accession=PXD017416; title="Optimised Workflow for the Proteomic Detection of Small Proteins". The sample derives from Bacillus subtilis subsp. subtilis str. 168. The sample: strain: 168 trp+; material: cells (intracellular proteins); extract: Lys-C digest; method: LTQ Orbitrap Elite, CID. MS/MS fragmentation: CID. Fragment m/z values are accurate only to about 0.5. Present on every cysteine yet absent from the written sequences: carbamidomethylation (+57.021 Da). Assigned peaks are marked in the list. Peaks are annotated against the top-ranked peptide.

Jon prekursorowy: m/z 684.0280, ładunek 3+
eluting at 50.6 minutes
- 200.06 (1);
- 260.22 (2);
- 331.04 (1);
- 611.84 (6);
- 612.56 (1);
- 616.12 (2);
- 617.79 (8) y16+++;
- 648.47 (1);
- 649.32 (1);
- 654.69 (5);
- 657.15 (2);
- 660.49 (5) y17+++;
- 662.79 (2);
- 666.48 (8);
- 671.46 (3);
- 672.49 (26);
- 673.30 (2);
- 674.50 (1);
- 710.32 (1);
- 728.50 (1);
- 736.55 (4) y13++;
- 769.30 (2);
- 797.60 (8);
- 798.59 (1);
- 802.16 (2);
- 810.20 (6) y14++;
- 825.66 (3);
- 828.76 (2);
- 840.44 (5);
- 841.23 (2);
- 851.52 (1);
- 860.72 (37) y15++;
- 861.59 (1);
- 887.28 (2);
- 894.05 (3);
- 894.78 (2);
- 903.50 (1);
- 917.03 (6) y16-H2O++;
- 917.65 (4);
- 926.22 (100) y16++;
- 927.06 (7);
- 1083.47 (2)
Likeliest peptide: AQMTM(+15.99)IQAITDALRTELK (confidence 90%)
Formula: C86H152N24O29S2 | Calculated mass: 2049.0598 Da | Precursor mass error: +1.1 ppm | Share of listed intensity explained: 59% | Backbone bonds with an ion: 5 of 17 | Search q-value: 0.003 | Protein match: Pyruvate dehydrogenase E1 component subunit beta (pdhB, P21882) | Observed mass: 2049.062 Da | Order not shown by the fragments: I6-K18